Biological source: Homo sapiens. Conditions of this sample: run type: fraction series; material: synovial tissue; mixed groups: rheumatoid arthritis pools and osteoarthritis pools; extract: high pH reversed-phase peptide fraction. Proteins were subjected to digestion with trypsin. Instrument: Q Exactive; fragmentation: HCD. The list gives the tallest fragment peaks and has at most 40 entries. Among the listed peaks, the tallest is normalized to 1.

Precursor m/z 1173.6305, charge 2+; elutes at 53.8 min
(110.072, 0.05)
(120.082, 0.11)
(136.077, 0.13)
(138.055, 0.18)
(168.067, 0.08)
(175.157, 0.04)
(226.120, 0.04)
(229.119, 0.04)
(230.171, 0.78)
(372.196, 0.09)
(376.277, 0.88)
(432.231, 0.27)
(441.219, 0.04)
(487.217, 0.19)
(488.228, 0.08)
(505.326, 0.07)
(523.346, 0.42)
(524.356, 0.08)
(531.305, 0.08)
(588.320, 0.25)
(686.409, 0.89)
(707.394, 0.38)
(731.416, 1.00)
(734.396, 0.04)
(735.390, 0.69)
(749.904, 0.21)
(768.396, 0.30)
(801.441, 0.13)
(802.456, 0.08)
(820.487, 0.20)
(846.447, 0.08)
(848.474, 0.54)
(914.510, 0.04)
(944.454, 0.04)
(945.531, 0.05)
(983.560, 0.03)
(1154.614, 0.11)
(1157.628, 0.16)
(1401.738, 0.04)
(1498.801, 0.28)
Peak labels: 731.42 y4, 376.28 y1, 230.17 whole tag, 735.39 b5, 848.47 b6, 707.39 a5, 1498.80 y11, 432.23 b2, 588.32 b4, 749.90 y11(2+), 1157.63 y8, 120.08 imm(F), 846.45 y5, 945.53 b7, 1401.74 y10, 229.12 int(LD)
Possible sequences:
#1 (tmt)-SDVGFLPPFPTLDPEEK(tmt): 90%
Molecular formula: C104[13C]8H170N20[15N]2O32; Monoisotopic mass: 2345.2561 Da; Precursor error: -4.1 ppm; Matched intensity: 63%; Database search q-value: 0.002; Protein: Afamin (AFM, P43652); Residues: 131-147; Protein's organism: Homo sapiens